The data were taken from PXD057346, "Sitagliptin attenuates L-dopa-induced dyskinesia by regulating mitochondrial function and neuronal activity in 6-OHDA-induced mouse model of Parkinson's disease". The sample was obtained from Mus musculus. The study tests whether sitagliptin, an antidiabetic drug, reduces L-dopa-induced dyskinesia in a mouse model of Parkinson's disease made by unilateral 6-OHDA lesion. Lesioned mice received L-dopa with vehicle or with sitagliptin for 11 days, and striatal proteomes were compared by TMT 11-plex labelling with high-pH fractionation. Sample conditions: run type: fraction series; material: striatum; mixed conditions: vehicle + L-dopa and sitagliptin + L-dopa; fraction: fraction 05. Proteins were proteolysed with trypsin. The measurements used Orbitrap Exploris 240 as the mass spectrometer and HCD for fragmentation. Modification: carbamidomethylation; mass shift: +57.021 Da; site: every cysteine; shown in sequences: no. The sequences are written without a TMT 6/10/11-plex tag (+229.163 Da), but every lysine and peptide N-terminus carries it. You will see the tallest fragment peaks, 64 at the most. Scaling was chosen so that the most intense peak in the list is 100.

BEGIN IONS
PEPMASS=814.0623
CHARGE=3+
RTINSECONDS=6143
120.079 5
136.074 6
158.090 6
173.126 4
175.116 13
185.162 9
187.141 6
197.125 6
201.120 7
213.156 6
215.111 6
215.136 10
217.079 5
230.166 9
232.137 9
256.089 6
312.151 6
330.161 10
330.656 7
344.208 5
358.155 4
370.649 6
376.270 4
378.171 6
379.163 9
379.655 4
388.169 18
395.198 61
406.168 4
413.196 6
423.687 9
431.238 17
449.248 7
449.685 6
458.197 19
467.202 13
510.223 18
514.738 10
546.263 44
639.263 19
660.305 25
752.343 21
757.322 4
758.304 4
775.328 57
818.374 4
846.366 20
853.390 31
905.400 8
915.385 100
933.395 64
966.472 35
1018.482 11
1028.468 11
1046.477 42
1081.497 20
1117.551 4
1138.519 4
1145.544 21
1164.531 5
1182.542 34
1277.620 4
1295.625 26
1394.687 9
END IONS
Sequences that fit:
- GGSDNDASLVITDLTLEDYGR - very high
Modifications: only the fixed ones
Protein: Hyaluronan and proteoglycan link protein 1 (Hapln1, Q9QUP5)
Position in protein: 118-138
Species: Mus musculus
Observed mass: 2439.165 Da
Peak assignments: y_1 +R 175.116, y_2 +G 232.137, y_3 +Y 395.198, y_4 +D 510.223, y_5 +E 639.263, y_6 +L 752.343, y_7 +T 853.390, y_8 +L 966.472, y_9 +D 1081.497, y_10 +T 1182.542, y_11 +I 1295.625, y_12 +V 1394.687, b_2 +GG 344.208, b_3 +S 431.238, b_4 +D 546.263, b_5 +N 660.305, b_6 +D 775.328, b_7 +A 846.366, b_8 +S 933.395, b_9 +L 1046.477, b_10 +V 1145.544, y_1-NH3 158.090, y_2-NH3 215.111, y_3-NH3 378.171, y_10-H2O 1164.531, y_11-H2O 1277.620, b_6-H2O 757.322, b_6-NH3 758.304, b_8-H2O 915.385, b_9-H2O 1028.468, a_7 818.374, a_8 905.400, a_9 1018.482, a_10 1117.551, SL-CO internal 173.126, LV-CO internal 185.162, IT-CO internal 187.141, IT-H2O internal 197.125, SL internal 201.120, LV internal 213.156, IT internal 215.136, TD internal 217.079, ITD-H2O internal 312.151, ITD internal 330.161, LED internal 358.155, immonium Y 136.074, tag ion 230.166